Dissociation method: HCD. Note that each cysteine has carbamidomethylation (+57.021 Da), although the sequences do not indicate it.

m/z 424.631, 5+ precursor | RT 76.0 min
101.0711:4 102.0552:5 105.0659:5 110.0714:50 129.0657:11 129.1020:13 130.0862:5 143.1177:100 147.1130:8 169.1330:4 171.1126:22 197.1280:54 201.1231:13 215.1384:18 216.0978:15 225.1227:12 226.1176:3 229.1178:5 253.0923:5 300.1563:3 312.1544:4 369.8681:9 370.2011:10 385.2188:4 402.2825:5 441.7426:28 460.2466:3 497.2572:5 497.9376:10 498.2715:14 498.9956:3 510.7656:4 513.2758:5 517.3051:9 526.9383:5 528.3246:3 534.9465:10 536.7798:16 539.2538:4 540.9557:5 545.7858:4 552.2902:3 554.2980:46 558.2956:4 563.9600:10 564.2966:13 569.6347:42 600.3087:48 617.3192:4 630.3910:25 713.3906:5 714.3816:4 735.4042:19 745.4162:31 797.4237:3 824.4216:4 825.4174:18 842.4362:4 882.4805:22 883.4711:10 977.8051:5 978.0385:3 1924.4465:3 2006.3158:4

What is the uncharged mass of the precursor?
In daltons, 2118.119, from (m/z − 1.00728) × 5.

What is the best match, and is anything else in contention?
AVELSQLRDPQHDLDRVK [0.99]

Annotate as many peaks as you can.
101.0711 [immonium Q]; 102.0552 [immonium E]; 110.0714 [immonium H]; 129.1020 [y1-H2O]; 130.0862 [y1-NH3]; 143.1177 [a2]; 147.1130 [y1]; 171.1126 [b2]; 201.1231 [int(LS)]; 216.0978 [int(SQ)]; 226.1176 [int(PQ)]; 229.1178 [int(VE)]; 253.0923 [int(HD)]; 300.1563 [b3]; 369.8681 [y9+++]; 370.2011 [y9+++ 13C]; 385.2188 [int(LRD)]; 402.2825 [y3]; 441.7426 [y7++]; 460.2466 [y11+++]; 497.2572 [b13+++]; 497.9376 [y12+++]; 498.2715 [y12+++ 13C]; 513.2758 [int(QLRD)]; 517.3051 [y4]; 534.9465 [b14+++]; 545.7858 [y9-NH3++]; 554.2980 [y9++]; 569.6347 [y14+++]; 630.3910 [y5]; 745.4162 [y6]; 882.4805 [y7]